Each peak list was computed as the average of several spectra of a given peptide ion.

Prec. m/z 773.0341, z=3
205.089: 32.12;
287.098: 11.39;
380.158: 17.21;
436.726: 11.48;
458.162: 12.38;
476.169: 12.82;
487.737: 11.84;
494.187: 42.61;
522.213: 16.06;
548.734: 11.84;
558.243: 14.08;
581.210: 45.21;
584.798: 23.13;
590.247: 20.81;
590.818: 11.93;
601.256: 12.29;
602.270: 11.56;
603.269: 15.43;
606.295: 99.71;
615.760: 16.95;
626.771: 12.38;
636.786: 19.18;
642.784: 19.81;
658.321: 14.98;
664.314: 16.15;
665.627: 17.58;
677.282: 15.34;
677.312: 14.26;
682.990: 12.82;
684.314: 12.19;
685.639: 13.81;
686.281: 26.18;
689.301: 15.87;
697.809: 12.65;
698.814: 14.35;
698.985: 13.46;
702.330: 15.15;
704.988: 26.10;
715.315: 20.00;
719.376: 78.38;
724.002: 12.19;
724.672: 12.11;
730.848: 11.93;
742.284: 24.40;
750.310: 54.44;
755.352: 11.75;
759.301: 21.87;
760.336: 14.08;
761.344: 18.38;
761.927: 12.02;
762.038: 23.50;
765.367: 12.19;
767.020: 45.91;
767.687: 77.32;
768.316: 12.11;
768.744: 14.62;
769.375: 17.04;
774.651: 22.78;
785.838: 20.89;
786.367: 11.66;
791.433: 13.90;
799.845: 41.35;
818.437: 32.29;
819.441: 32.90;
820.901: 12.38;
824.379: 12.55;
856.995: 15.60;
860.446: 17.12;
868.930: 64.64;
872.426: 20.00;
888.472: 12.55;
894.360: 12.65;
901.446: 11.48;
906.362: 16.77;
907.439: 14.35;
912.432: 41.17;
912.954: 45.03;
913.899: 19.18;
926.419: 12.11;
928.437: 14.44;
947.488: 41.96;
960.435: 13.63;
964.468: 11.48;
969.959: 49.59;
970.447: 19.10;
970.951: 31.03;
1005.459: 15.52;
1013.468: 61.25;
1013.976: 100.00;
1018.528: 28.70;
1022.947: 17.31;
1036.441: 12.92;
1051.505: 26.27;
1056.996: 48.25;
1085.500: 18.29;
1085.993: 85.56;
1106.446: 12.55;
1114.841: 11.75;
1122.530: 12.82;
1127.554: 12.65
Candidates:
- FGSSDSPEVHANAAEVLC[Carbamidomethyl]AVTR | 0.99
Molecular formula: C97H153N29O35S
Bond coverage: 13 of 21
Stretches of unproven order: P7-V9, A11-A13, C18-R22
Fragment annotation: 205.089 = b2 | 476.169 = b5-H2O | 494.187 = b5 | 522.213 = b10²⁺ | 548.734 = b11-H2O²⁺ | 581.210 = b6 | 606.295 = y5 | 677.282 = b14-NH3²⁺ | 704.988 = y20³⁺ | 719.376 = y6 | 724.002 = y21³⁺ | 750.310 = b15²⁺ | 767.020 = precursor-H2O³⁺ | 799.845 = b16²⁺ | 818.437 = y7 | 819.441 = y7 isotope | 868.930 = y16²⁺ | 906.362 = b9 | 912.432 = y17²⁺ | 947.488 = y8 | 969.959 = y18²⁺ | 970.447 = y18²⁺ isotope | 970.951 = y18²⁺ 2nd isotope | 1013.468 = y19²⁺ | 1013.976 = y19²⁺ isotope | 1018.528 = y9 | 1056.996 = y20²⁺ | 1085.500 = y21²⁺

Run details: Source organism: Zea mays. For these spectra the fragmentation method was CID.